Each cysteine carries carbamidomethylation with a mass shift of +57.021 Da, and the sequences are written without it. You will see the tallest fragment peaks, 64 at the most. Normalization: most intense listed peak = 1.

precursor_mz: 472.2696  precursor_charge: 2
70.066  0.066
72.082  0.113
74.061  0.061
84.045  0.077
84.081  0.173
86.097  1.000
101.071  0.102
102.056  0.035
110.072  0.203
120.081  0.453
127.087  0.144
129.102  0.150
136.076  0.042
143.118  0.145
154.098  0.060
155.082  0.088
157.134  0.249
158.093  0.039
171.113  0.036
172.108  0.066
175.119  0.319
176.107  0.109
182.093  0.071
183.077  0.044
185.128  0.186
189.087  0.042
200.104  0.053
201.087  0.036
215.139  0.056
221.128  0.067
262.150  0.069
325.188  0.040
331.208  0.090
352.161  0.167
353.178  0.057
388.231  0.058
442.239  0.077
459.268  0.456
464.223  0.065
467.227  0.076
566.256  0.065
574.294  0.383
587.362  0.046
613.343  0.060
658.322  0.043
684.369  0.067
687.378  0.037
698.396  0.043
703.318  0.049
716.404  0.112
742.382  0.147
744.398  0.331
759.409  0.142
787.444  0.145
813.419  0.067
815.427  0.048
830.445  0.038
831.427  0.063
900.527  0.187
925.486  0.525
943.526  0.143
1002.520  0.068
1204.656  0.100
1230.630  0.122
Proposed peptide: KAGLDQGVR (very strong, 99%)
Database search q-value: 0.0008 | Protein: Biosynthetic arginine decarboxylase (speA, A0ABD7K442) | Residues: 242-250 | Measured neutral mass: 942.525 Da | Order not shown by the fragments: G7-V8
Peak assignments:
72.082  V immonium
84.045  Q-NH3 immonium
84.081  K-NH3 immonium
86.097  L/I immonium
101.071  Q immonium
158.093  y1-NH3
175.119  y1
331.208  y3
442.239  y4-NH3
459.268  y4
574.294  y5
687.378  y6
744.398  y7
815.427  y8
943.526  precursor

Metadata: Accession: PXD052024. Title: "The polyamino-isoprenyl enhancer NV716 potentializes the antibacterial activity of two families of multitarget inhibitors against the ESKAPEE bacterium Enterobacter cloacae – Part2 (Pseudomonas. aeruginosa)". The sample under study is from Pseudomonas aeruginosa BWHPSA046. Sample details: strain: PAO1; material: total cell lysate; extract: streptavidin enrichment of desthiobiotin-clicked proteins. The digestion used trypsin. Instrument used: Q Exactive Plus. Note that fragments of known charge are reported as if singly charged.